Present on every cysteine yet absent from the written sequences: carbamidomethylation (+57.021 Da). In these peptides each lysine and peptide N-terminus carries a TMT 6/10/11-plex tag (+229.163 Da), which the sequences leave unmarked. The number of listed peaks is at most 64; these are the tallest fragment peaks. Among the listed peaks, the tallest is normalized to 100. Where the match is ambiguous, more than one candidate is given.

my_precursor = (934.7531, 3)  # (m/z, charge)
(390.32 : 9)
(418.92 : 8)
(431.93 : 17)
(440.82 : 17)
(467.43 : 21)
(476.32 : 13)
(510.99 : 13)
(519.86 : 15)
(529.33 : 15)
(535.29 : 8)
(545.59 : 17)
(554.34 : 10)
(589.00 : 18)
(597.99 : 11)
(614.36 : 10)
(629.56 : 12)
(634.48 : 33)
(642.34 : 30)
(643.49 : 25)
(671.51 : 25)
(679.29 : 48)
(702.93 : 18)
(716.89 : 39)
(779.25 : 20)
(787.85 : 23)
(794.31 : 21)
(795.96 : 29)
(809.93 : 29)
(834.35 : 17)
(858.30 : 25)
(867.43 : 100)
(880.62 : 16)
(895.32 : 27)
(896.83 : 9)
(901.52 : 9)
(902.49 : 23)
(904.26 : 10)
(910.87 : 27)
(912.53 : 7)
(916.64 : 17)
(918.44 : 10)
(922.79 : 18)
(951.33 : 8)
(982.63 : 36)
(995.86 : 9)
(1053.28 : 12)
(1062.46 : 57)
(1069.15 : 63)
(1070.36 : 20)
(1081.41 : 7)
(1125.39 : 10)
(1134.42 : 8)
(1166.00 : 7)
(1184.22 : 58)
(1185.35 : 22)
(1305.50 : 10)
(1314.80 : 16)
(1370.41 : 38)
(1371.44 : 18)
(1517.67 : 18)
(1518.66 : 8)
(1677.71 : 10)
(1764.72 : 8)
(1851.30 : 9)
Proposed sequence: NGAGLHTASSCFWDSSTDGSCTVR (confidence 99%)
Modified residues: only the fixed ones
Precursor error: +1.4 ppm
Backbone bonds with an ion: 18 of 23
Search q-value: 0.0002
Precursor neutral mass: 2801.237 Da
Peak assignments: y4 = 535.29; y6 = 679.29; y7 = 794.31; y8 = 895.32; y9 = 982.63; y10 = 1069.15; y11 = 1184.22; y12 = 1370.41; y13 = 1517.67; y14 = 1677.71; y15 = 1764.72; y19^2+ = 1081.41; y21^2+ = 1166.00; b4 = 529.33; b5 = 642.34; b6 = 779.25; b6^2+ = 390.32; b7 = 880.62; b7^2+ = 440.82; b8 = 951.33; b8^2+ = 476.32; b9^2+ = 519.86; b12^2+ = 716.89; b13^2+ = 809.93; b14^2+ = 867.43; b15^2+ = 910.87; b18^2+ = 1062.46; b20^2+ = 1134.42; b23^2+ = 1314.80; b14-H2O^2+ = 858.30; b17-H2O^2+ = 995.86; b23-H2O^2+ = 1305.50; a5 = 614.36; b10 or b20-H2O^2+ = 1125.39; y11 M+1 = 1185.35; y12 M+1 = 1371.44; y13 M+1 = 1518.66

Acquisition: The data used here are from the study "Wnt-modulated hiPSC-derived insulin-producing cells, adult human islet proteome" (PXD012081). Sampled organism(s): Homo sapiens. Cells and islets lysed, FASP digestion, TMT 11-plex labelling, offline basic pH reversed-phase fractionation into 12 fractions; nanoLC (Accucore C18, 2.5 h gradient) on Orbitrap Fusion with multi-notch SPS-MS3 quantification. Experimental condition: run type: fraction series; material: hiPSC-derived pancreatic endocrine cells and adult pancreatic islets (mixed in TMT pool); extract: basic pH reversed-phase peptide fraction. Digestion of the proteins employed trypsin. Peptides were fragmented with CID and the spectra were recorded on Orbitrap Fusion. MS2 resolution: low (0.5 m/z tolerance).